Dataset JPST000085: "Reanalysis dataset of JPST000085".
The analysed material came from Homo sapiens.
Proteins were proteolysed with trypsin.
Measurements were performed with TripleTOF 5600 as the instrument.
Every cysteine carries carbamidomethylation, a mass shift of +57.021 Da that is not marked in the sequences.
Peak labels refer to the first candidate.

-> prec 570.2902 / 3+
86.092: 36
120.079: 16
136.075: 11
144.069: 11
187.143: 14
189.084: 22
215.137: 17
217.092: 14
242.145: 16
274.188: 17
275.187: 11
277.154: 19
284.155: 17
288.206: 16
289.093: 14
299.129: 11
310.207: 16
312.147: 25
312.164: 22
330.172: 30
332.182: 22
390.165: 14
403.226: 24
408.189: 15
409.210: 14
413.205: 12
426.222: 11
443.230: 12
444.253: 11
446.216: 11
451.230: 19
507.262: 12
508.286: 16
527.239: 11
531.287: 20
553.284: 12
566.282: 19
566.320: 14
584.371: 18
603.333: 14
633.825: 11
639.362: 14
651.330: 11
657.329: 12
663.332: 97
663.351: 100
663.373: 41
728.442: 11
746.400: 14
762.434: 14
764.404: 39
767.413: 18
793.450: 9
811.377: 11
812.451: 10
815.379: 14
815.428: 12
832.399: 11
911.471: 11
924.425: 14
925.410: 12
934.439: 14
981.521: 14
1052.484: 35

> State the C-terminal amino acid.
R, that is, arginine.

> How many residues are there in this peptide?
15 residues in total.

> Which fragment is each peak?
136.075 (Y immonium) | 189.084 (a2) | 274.188 (y2) | 330.172 (b3) | 332.182 (y5²⁺) | 390.165 (int(PYE)) | 403.226 (y3) | 566.282 (y4) | 639.362 (b6-H2O) | 663.351 (y5) | 764.404 (y6) | 924.425 (y7) | 1052.484 (y9)

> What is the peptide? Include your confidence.
DTLLTLAGCTPYEVR, probability 0.99

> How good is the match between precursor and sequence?
We calculate m/z 570.2907, so the error is -0.8 ppm.

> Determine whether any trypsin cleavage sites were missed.
No site was missed.

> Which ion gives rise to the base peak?
At m/z 663.351: y5, corresponding to the last 5 residues (PYEVR), charge 1+.

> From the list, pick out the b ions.
b3.